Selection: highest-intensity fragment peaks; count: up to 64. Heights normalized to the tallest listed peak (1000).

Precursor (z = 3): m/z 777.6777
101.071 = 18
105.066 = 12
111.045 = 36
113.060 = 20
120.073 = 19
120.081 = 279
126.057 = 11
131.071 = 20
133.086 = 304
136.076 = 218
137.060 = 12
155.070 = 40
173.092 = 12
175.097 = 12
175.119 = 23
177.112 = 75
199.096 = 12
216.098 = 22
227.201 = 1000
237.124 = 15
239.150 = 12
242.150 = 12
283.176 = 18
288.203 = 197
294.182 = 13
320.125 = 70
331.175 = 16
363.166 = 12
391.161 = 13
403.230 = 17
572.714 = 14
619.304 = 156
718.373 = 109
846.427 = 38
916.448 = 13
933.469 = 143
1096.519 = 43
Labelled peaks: 120.081 = immonium F; 136.076 = immonium Y; 288.203 = y2+; 619.304 = y5+; 933.469 = y8+; 718.373 = y6+; 320.125 = b3+; 1096.519 = y9+; 846.427 = y7+; 175.119 = y1+; 216.098 = int NT; 101.071 = immonium Q; 403.230 = y3+; 391.161 = b4+; 173.092 = int AT; 363.166 = a4+
Likeliest peptide: GDFATANNNDNTYSQVSEDLR
Conf.: high
Modifications: none | Chemical formula: C95H143N29O40 | Precursor error: +2.8 ppm | Bonds covered: 10 of 20 | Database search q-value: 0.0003 | From protein: Fibrinogen alpha chain (FGA, A0A8I3NBI4) | Taxon: Canis lupus | Measured neutral mass: 2330.011 Da | Residues whose order the peaks leave open: G1-F3, T5-T12, S17-E18

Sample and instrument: The sample originates from Canis lupus familiaris. Conditions of this sample: material: serum; extract: SCX elution 100 mM NH4HCO3. The digest was prepared with trypsin. Acquired on Q Exactive.